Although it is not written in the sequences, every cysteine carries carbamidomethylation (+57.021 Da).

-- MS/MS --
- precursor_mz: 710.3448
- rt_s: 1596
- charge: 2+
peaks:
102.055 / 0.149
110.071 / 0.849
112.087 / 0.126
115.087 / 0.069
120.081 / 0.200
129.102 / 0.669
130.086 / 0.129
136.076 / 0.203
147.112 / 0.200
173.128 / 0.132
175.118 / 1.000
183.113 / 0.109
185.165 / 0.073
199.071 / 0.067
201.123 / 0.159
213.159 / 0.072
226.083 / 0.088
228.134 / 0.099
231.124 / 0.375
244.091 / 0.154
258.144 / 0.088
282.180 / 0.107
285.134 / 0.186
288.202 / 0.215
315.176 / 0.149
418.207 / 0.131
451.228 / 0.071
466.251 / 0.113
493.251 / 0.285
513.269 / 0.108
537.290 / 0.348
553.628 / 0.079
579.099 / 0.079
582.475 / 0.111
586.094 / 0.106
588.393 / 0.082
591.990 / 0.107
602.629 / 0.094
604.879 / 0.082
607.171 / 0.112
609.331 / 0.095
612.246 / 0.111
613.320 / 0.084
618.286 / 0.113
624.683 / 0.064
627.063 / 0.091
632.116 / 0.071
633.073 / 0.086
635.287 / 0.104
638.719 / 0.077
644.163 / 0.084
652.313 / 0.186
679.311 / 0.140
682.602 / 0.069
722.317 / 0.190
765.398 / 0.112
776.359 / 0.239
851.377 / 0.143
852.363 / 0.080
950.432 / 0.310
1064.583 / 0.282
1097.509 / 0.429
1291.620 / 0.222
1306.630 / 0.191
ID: GKHFVEGGDFGNR
Confidence: high, 95%
Close rivals: nothing close
Mods: none; Precursor error: +4.2 ppm; Explained intensity: 35%; Backbone bonds with an ion: 6 of 12; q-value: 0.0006; Precursor neutral mass: 1418.675 Da; Order not fixed by the main ion series: G1-H3, G7-D9, F10-N12
Fragment assignments: y1 at 175.118, y4 at 493.251, y7 at 722.317, y8 at 851.377, y9 at 950.432, y10 at 1097.509, internal-EGG-H2O at 226.083, internal-EGG at 244.091, immonium E at 102.055, immonium H at 110.071, immonium R-NH3 at 112.087, immonium F at 120.081

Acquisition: The specimen is from Schistosoma mansoni. Conditions of this sample: material: male posterior third (back end); time: adult, 45 days after mouse infection; sex: male. Proteins were subjected to digestion with trypsin.